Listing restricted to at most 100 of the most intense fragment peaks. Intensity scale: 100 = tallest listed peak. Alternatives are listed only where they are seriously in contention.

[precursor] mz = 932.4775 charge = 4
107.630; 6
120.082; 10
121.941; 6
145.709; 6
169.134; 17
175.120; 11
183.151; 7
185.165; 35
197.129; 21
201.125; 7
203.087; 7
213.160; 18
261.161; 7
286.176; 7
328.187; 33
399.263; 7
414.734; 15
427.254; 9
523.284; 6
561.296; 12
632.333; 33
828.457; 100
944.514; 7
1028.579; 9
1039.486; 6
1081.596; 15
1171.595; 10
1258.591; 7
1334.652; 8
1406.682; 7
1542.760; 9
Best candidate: VIDVGTGSGILSIAAAMLEAESVHAYDLDPVAVESAR - 0.90
PTMs: none
Theoretical neutral mass: 3725.8822 Da
Precursor mass error: -0.4 ppm
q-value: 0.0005
Observed mass: 3725.881 Da
Residues whose order the peaks leave open: V1-I2, G5-V23, H24-A25, D27-D29, P30-V31, V33-A36
Identified fragments:
- 169.134: internal PV-28
- 175.120: y1
- 185.165: a2
- 197.129: internal PV
- 201.125: internal LS
- 213.160: b2
- 328.187: b3
- 399.263: a4
- 414.734: y8(2+)
- 427.254: b4
- 561.296: y5
- 632.333: y6
- 828.457: y8
- 1081.596: b12-18
- 1171.595: y11
- 1334.652: y12
- 1542.760: y14

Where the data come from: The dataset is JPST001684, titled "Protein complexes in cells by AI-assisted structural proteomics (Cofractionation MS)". Species sampled: Bacillus subtilis subsp. subtilis str. 168. Experimental condition: strain: 168. Protease used: trypsin. What were the spectra measured on? Q Exactive.